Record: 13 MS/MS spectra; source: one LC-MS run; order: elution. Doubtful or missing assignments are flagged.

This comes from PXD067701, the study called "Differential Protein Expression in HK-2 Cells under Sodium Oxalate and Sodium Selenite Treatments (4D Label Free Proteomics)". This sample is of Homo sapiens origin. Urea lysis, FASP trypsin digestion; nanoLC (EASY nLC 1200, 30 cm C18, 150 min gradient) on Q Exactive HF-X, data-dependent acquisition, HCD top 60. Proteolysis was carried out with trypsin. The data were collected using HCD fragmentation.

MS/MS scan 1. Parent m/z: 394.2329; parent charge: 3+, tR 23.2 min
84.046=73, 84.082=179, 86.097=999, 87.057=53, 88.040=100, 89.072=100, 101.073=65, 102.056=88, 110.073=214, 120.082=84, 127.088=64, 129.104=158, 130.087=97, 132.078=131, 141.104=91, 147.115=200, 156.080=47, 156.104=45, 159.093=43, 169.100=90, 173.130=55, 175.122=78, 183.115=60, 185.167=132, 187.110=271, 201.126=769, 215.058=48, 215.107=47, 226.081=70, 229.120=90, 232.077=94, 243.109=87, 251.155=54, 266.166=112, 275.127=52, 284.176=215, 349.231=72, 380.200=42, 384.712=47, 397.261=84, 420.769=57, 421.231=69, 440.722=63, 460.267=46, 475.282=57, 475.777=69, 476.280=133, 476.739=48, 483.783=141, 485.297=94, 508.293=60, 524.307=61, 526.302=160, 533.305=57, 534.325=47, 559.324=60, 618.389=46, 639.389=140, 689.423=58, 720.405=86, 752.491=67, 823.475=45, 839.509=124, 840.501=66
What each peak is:
y1	147.115
y2	284.176
y3	397.261
y4	526.302
y5	639.389
y7	839.509
y1-18	129.104
y1-17	130.087
y2-18	266.166
y4-18	508.293
y8-18^2	475.282
y8-17^2	475.777
int ELH	380.200
immonium E-18	84.046
immonium K-17	84.082
immonium L/I	86.097
immonium N	87.057
immonium Q	101.073
immonium E	102.056
immonium H	110.073
Best candidate: VNQSLLELHK
Conf.: 0.99
Error: +13.3 ppm
Intensity explained: 44%
Residues whose order the peaks leave open: V1-Q3, S4-L5

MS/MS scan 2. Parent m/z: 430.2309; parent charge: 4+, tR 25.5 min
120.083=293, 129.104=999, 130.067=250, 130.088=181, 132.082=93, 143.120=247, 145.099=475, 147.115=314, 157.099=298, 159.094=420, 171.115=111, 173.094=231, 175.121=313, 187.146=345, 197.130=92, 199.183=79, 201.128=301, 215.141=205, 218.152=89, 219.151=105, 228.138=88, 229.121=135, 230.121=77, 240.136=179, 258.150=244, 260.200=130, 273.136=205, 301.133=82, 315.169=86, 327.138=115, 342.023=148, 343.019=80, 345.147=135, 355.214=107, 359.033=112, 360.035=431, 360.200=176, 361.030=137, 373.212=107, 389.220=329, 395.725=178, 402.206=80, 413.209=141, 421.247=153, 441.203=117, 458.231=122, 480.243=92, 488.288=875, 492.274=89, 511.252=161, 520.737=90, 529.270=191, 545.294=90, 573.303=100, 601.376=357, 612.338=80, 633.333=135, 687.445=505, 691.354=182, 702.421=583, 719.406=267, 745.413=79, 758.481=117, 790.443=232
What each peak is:
y1	147.115
y2	218.152
y3	355.214
y4	492.274
y7	719.406
y8	790.443
y8^2	395.725
b3	345.147
b4	458.231
b5	529.270
y1-18	129.104
y1-17	130.088
y2-17	201.128
b3-18	327.138
b4-17	441.203
precursor^3	573.303
int GGL	228.138
immonium W	159.094
Best candidate: QTDIAVNWAGGLHHAK
Conf.: 0.99
Error: +14.5 ppm
Intensity explained: 30%
Residues whose order the peaks leave open: Q1-D3, V6-W8, G10-L12

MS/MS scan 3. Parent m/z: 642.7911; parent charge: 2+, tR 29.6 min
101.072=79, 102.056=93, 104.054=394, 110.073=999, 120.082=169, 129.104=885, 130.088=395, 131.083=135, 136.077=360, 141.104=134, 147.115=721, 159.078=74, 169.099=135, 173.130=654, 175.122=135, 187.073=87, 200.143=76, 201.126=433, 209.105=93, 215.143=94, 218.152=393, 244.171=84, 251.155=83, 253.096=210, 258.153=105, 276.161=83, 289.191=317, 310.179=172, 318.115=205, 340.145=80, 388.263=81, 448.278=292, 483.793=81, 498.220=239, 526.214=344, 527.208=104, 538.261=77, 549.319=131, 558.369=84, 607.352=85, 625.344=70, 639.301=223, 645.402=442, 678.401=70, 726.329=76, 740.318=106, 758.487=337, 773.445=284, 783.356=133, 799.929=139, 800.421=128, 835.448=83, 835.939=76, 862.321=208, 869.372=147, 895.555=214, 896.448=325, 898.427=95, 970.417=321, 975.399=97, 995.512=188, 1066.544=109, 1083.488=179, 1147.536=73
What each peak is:
y1	147.115
y2	310.179
b2	253.096
b7	862.321
b8	975.399
y1-18	129.104
y1-17	130.088
immonium E	102.056
immonium M	104.054
immonium H	110.073
immonium F	120.082
immonium Y	136.077
Best candidate: HDEMFSDIYK
Conf.: 0.55

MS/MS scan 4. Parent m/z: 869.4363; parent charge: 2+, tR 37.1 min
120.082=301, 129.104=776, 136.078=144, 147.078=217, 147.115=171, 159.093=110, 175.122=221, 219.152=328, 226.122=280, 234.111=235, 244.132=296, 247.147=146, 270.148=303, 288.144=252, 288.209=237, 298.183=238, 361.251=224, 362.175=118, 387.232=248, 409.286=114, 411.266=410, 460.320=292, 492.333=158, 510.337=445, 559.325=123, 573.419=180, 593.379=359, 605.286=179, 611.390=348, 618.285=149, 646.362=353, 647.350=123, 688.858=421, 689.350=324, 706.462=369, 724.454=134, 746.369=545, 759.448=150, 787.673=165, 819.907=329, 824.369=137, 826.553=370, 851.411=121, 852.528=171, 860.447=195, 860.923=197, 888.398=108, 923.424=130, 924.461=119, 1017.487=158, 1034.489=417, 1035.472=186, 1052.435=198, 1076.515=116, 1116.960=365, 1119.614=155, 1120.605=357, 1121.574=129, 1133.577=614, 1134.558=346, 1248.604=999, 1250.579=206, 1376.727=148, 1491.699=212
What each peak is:
y1	175.122
y2	288.209
y5	559.325
y6	646.362
y7	759.448
y11	1133.577
y12	1248.604
y13	1376.727
y13^2	688.858
y14	1491.699
y14^2	746.369
y15^2	819.907
b2	247.147
b3	362.175
b5	605.286
b12	1250.579
a2	219.152
precursor-18^2	860.447
precursor-17^2	860.923
immonium F	120.082
immonium Y	136.078
Best candidate: VFDKDGN(-17.03)GYISAAELR
Conf.: 0.70

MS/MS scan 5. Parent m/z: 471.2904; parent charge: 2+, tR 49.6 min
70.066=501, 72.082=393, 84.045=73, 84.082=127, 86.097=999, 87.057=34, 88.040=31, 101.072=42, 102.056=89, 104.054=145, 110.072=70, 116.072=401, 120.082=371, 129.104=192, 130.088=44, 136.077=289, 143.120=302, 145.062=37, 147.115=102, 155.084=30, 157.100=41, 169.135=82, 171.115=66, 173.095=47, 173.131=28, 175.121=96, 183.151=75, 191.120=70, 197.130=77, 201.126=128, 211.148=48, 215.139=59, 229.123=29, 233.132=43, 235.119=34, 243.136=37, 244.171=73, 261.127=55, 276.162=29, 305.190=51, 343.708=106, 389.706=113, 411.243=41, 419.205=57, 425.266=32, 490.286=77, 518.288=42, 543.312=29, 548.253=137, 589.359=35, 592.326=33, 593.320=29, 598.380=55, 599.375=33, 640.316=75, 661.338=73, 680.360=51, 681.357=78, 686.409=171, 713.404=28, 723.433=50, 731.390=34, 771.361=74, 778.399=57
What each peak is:
y1	175.121
y4	490.286
y5	589.359
y6	686.409
y6^2	343.708
b2	157.100
a2	129.104
immonium P	70.066
immonium V	72.082
immonium L/I	86.097
immonium M	104.054
Best candidate: VGVPVMAIR
Conf.: 0.60

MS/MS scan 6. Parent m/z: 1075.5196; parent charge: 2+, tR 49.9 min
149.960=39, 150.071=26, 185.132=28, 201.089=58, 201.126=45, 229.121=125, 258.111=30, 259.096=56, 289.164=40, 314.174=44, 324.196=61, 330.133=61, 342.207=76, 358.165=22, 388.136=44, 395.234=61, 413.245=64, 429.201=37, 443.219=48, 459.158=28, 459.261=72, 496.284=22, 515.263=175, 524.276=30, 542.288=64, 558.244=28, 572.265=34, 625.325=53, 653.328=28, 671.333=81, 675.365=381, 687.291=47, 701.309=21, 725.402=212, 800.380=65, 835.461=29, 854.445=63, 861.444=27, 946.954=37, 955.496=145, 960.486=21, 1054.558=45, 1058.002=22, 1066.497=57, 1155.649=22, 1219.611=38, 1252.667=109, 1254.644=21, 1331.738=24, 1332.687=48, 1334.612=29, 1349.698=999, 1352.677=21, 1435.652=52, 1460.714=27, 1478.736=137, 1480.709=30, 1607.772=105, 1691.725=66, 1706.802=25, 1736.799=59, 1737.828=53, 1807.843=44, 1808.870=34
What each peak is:
y4	459.261
y8	960.486
y10	1219.611
y11	1334.612
y12	1435.652
y15	1706.802
y16^2	946.954
b2	258.111
b14	1691.725
precursor-18^2	1066.497
Best candidate: EQWGTLTDC(+57.02)VVMRDPNTK
Conf.: 0.65

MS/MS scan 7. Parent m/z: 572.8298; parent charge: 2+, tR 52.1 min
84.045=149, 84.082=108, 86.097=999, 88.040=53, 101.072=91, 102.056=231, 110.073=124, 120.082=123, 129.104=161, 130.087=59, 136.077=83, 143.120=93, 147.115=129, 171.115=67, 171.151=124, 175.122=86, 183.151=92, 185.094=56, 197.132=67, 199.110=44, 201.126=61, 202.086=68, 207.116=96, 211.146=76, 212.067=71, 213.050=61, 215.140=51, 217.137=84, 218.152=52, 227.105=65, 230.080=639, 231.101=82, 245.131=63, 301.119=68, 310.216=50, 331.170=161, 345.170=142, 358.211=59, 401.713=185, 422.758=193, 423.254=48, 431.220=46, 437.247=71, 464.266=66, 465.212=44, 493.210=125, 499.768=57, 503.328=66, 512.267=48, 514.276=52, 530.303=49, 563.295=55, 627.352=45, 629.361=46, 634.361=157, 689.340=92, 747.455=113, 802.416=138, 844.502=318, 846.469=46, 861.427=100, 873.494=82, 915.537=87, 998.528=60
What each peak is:
y1	147.115
y3	358.211
y5	530.303
y6	629.361
y8	873.494
y8^2	437.247
b10	998.528
y1-18	129.104
y1-17	130.087
immonium K-17	84.082
immonium L/I	86.097
immonium F	120.082
Best candidate: TGLPFVTAPNK
Conf.: 0.70

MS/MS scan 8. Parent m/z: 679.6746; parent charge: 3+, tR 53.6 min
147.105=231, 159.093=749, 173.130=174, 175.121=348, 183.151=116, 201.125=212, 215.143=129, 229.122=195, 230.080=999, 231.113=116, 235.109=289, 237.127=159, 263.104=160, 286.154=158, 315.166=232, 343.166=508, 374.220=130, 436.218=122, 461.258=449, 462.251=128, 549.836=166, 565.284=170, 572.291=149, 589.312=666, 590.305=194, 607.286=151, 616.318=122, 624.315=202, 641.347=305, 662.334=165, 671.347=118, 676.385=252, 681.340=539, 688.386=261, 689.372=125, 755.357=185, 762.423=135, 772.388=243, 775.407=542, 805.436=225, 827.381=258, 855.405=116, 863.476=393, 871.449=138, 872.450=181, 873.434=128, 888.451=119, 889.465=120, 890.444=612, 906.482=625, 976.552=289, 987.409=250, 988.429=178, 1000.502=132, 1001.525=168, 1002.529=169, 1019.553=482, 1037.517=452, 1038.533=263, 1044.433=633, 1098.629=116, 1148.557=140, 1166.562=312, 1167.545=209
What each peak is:
y1	175.121
y3	374.220
y4	461.258
y5	589.312
y6	688.386
y7	775.407
y8	890.444
y9	1037.517
y10	1166.562
b2	286.154
b6	641.347
b7	772.388
b8	871.449
b9	1000.502
y5-17	572.291
y6-17	671.347
y10-18	1148.557
b6-17	624.315
b7-17	755.357
b10-18^2	565.284
Best candidate: K(+43.01)NGVQAMVEFDSVQSAQR
Conf.: 0.85
Error: +13.5 ppm
Intensity explained: 34%
Residues whose order the peaks leave open: K1-N2, G3-A6, A16-Q17

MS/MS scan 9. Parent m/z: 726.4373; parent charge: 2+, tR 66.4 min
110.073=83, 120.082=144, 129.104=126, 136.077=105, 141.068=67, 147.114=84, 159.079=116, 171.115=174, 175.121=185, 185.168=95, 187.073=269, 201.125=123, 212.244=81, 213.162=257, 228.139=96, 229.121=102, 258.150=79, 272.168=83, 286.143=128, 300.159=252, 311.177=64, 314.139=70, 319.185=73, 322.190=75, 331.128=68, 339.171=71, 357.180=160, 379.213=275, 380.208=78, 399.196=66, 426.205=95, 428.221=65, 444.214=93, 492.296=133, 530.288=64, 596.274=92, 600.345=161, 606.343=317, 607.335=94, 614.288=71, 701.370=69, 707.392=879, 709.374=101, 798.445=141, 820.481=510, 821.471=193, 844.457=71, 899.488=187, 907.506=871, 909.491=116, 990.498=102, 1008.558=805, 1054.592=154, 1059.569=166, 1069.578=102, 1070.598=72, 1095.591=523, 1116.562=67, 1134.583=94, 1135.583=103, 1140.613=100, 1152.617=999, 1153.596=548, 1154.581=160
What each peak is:
y1	147.114
y6	600.345
y7	701.370
y8	798.445
y9	899.488
y11	1069.578
y12	1140.613
b2	213.162
y1-18	129.104
a2	185.168
Best candidate: VLVAGITPTPLGEGK
Conf.: 0.85
Error: +14.1 ppm
Intensity explained: 11%
Residues whose order the peaks leave open: V1-L2, G5-I6, P10-G14

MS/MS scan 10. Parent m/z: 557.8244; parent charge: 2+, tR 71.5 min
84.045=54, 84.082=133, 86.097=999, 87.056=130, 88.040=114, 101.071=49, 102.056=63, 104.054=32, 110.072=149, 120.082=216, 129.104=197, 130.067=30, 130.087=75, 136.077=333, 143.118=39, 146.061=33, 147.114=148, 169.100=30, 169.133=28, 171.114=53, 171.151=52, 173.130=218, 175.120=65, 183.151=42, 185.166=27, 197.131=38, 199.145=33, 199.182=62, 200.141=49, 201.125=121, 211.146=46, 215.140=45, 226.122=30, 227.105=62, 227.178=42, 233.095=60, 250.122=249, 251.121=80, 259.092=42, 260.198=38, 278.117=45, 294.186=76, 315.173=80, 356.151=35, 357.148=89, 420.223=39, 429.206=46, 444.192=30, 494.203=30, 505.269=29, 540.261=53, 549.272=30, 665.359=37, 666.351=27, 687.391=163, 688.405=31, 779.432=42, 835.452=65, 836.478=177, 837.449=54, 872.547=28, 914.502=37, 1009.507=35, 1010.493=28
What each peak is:
y1	147.114
y3	420.223
y6	687.391
y8	914.502
b2	201.125
b3	315.173
y1-18	129.104
y1-17	130.087
a2	173.130
immonium K-17	84.082
immonium L/I	86.097
immonium N	87.056
Best candidate: SLNLPAVSWK
Conf.: 0.35
Other contenders: LSNLPGWSLK (confidence 0.05)
More than one peptide fits the precursor and some of the fragments.

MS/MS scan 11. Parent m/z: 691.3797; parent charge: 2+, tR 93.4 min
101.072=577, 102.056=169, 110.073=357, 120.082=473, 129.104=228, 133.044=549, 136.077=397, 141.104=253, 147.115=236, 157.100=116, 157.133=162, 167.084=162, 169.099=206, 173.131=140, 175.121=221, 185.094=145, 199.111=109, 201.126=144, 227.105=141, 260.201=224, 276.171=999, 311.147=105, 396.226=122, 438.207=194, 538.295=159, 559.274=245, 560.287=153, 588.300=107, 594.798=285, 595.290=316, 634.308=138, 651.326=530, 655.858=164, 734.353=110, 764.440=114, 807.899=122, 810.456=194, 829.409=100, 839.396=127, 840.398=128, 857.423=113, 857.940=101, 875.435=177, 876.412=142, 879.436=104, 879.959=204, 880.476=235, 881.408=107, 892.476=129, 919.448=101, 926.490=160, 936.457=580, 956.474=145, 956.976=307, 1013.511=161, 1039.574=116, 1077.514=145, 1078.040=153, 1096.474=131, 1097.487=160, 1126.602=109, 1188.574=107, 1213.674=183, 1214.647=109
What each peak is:
y1	147.115
y2	260.201
y4	538.295
y8	1039.574
y9	1126.602
y10	1213.674
y11^2	655.858
b2	169.099
y1-18	129.104
a2	141.104
immonium Q	101.072
immonium F	120.082
immonium Y	136.077
Best candidate: APSSFQLLYDLK
Conf.: 0.65

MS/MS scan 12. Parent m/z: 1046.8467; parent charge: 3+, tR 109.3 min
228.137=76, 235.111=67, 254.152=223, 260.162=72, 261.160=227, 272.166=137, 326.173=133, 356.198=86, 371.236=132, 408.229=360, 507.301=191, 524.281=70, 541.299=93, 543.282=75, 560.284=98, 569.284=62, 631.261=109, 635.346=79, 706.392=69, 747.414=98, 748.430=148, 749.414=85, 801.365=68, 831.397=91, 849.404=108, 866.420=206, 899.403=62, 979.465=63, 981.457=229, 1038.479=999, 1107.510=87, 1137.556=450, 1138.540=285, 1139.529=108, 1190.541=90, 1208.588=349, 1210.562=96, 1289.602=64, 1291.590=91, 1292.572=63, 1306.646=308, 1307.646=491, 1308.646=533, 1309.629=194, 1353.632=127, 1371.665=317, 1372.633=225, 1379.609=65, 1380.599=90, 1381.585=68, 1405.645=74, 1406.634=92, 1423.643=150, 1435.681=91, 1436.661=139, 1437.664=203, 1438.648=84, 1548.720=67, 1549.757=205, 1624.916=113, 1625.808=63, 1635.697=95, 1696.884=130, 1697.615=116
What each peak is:
y23^2	1353.632
y25^2	1438.648
b2	261.160
b18^2	1038.479
Best candidate: FIAVGYVDDTQFVRFDSDAASQRM(+15.99)EPR at M+2
Conf.: 0.40

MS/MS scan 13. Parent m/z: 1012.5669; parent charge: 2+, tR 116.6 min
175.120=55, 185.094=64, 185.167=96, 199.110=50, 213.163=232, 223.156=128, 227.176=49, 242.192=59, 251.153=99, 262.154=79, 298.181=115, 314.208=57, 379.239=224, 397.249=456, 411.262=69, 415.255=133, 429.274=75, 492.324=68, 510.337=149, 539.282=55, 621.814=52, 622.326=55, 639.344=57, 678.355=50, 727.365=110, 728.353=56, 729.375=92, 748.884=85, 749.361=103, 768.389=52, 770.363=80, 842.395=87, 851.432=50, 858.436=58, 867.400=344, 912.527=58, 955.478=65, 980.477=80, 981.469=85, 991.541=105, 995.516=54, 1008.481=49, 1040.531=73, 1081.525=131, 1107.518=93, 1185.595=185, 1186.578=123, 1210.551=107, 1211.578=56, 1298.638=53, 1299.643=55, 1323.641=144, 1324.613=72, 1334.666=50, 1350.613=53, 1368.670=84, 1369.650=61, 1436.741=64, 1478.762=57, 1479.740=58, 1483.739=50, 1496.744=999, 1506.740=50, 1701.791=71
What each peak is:
y5	639.344
y6	768.389
y10	1185.595
y11	1298.638
y13	1496.744
y13^2	748.884
b2	213.163
b3	314.208
b4	415.255
y13-18	1478.762
y13-17	1479.740
b4-18	397.249
b5-18	510.337
a2	185.167
y11+i	1299.643
Best candidate: IVTTIPTIGFNVETVEYK
Conf.: 0.90
Error: +15.5 ppm
Intensity explained: 40%
Residues whose order the peaks leave open: I1-V2, P6-T7, G9-V12, T14-K18